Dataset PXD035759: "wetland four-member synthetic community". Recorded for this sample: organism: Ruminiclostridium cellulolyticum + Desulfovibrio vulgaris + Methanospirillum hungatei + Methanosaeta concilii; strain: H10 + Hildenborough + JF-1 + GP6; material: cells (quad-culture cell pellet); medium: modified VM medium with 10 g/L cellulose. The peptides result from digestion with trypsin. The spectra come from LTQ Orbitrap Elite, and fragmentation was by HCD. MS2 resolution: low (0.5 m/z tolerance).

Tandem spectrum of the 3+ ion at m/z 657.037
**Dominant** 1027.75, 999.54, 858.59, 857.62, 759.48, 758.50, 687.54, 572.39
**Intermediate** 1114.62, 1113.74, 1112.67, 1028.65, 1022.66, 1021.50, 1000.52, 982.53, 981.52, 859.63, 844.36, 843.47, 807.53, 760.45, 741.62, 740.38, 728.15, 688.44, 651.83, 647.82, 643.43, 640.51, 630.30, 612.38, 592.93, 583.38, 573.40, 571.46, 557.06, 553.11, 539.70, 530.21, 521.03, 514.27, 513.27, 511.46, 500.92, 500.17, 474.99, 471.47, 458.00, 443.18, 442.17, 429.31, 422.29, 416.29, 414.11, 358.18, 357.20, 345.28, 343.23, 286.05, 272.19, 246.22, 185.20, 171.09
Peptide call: IDGALTSQGVGIVADGVAVVK, confident, 99%
Molecular formula: C86H149N23O29; Calculated monoisotopic mass: 1968.0892 Da; Explained intensity: 60%; Cleavages seen: 13 of 20; Order taken from the database: I1-A4, L5-T6, S7-G9, V20-K21
Annotated peaks: 758.50 [y8] | 857.62 [y9] | 687.54 [y7] | 759.48 [y8 isotope] | 858.59 [y9 isotope] | 1027.75 [y11] | 999.54 [b11] | 572.39 [y6] | 688.44 [y7 isotope] | 1000.52 [b11 isotope] | 1028.65 [y11 isotope] | 357.20 [b4] | 843.47 [b9] | 429.31 [y9++] | 1112.67 [b12] | 246.22 [y2] | 728.15 [b16++] | 1113.74 [b12 isotope] | 345.28 [y3] | 557.06 [b12++] | 416.29 [y4] | 571.46 [b6] | 573.40 [y6 isotope] | 981.52 [b11-H2O] | 844.36 [b9 isotope]